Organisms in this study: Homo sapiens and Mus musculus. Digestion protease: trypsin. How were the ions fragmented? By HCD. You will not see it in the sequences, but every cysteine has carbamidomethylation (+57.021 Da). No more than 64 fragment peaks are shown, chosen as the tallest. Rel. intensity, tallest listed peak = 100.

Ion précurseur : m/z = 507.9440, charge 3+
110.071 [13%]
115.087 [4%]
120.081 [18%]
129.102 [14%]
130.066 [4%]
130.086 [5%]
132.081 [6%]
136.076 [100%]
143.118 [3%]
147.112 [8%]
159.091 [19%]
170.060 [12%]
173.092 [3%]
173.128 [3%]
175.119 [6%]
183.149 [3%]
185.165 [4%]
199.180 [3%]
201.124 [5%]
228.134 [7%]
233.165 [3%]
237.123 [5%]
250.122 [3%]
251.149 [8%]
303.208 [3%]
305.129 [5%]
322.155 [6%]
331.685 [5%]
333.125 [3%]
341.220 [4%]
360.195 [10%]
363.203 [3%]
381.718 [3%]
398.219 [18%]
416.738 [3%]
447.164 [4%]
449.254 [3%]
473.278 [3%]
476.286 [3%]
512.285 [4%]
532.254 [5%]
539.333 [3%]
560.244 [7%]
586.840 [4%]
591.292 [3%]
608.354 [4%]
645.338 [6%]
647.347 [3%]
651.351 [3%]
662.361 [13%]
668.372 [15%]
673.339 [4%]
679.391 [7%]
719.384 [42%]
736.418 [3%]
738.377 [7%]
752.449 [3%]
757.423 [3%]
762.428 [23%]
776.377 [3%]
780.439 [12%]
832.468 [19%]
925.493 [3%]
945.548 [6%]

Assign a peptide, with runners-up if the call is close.
WYGGILLGPDRFK, almost certain

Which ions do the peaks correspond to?
120.081 imm F | 129.102 y1-H2O | 130.086 y1-NH3 | 136.076 imm Y | 147.112 y1 | 159.091 imm W | 228.134 internal GGI | 322.155 a2 | 331.685 y5++ | 341.220 internal GGIL | 360.195 y6++ | 416.738 y7++ | 473.278 y8++ | 586.840 y11++ | 645.338 y5-NH3 | 662.361 y5 | 668.372 y12++ | 719.384 y6 | 832.468 y7 | 945.548 y8

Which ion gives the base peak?
The ion imm Y accounts for m/z 136.076: the immonium ion of tyrosine.

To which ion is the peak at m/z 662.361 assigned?
The peak at m/z 662.361 is assigned to y5, which represents the last 5 residues (PDRFK), charge 1+.